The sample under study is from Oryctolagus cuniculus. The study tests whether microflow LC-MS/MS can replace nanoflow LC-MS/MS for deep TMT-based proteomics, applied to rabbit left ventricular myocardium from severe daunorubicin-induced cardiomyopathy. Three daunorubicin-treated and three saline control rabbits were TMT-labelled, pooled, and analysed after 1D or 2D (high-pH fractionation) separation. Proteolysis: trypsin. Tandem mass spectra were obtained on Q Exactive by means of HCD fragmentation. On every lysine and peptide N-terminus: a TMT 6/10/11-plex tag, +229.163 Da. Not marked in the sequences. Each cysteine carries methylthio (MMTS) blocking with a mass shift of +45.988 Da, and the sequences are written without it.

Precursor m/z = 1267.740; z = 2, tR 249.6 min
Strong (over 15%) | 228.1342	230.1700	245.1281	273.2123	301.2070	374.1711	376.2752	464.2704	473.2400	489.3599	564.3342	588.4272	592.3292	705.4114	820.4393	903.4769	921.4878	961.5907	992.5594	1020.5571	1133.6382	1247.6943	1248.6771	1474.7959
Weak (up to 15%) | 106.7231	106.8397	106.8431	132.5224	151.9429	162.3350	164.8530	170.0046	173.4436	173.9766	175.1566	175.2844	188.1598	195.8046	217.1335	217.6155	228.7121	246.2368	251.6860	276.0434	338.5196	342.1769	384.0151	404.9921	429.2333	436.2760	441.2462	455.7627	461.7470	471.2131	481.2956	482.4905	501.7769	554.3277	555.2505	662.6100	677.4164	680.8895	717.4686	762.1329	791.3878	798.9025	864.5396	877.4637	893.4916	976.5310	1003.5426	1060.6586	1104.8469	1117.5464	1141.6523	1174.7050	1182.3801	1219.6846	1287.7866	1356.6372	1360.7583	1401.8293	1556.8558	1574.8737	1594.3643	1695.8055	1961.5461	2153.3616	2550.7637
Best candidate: AYQIDTVINLNVPFEVIK
Est. probability: 0.99
Intensity explained: 78%; Measured neutral mass: 2533.465 Da
Fragment matches: int. PF-CO 217.13; int. IN 228.13; intact tag 230.17; int. PF 245.13; a1 273.21; b1 301.21; int. NLN 342.18; int. PFE 374.17; y1 376.28; int. IDTV 429.23; a2 436.28; int. NLNV 441.25; b2 464.27; int. VPFE 473.24; y2 489.36; a3 564.33; y3 588.43; b3 592.33; a4 677.42; b4 705.41; y4 717.47; b5 820.44; y5 864.54; a6 893.49; b6-H2O 903.48; b6 921.49; y6 961.59; a7 992.56; b7 1020.56; y7 1060.66; b8 1133.64; y8 1174.71; y9 1287.79; b10 1360.76; y10 1401.83; b11 1474.80; b12-NH3 1556.86